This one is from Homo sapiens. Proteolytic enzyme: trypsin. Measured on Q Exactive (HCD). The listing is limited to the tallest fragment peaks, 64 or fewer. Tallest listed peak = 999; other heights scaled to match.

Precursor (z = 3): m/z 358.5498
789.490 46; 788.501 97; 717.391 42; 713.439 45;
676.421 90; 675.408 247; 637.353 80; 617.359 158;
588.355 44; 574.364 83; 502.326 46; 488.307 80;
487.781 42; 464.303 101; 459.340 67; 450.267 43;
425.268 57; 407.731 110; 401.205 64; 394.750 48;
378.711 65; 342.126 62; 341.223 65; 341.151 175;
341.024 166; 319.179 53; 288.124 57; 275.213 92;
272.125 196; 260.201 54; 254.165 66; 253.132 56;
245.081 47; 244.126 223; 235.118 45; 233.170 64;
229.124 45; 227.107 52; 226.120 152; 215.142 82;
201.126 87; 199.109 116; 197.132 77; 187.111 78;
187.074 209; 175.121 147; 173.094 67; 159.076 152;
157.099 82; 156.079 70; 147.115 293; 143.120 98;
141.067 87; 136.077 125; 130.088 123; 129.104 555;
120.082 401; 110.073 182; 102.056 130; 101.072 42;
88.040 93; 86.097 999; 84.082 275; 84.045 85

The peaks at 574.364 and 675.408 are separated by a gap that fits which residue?
Spacing 101.044 -> threonine (T), residue mass 101.048.

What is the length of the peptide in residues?
10 residues long.

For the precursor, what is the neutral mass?
Neutral mass: 1072.628 Da; formula: (m/z − 1.00728) × 3.

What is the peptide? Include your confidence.
VGEITDALKK
Est. probability: 0.99

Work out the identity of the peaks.
imm. E-H2O 84.05 | imm. K-NH3 84.08 | imm. L/I 86.10 | imm. D 88.04 | imm. E 102.06 | a2+ 129.10 | y1-NH3+ 130.09 | y1+ 147.12 | b2+ 157.10 | y2+ 275.21 | internal TDA 288.12 | y7++ 394.75 | y8-H2O++ 450.27 | y4+ 459.34 | y9++ 487.78 | y5+ 574.36 | y6+ 675.41 | y7+ 788.50

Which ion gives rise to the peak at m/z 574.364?
For m/z 574.364, the assignment is y5+: the last 5 residues (DALKK), charge 1+.